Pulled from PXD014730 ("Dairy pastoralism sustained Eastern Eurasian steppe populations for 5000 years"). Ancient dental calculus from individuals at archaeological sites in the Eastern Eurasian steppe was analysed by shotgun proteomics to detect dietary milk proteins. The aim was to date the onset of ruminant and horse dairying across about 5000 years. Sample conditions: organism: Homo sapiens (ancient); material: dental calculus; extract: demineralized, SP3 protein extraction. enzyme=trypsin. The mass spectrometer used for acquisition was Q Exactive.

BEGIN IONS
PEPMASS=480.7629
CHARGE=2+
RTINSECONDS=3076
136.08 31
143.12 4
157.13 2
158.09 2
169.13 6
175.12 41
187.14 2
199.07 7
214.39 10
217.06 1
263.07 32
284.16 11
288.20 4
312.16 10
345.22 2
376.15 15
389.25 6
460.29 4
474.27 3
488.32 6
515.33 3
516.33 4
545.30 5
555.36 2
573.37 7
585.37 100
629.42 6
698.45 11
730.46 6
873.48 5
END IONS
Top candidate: M[Oxidation]DLPVTLR
Probability: 99%
Also possible: n/a
Mods: oxidation on M1
Elemental formula: C41H73N11O13S
Calculated mass: 959.5110 Da
Bonds covered: 6 of 7
Precursor neutral mass: 959.511 Da
Ions assigned: 175.12 [y1], 288.20 [y2], 389.25 [y3], 488.32 [y4], 585.37 [y5], 698.45 [y6], 263.07 [b2], 376.15 [b3], 158.09 [y1-NH3], 199.07 [b2-CH4SO], 312.16 [b3-CH4SO]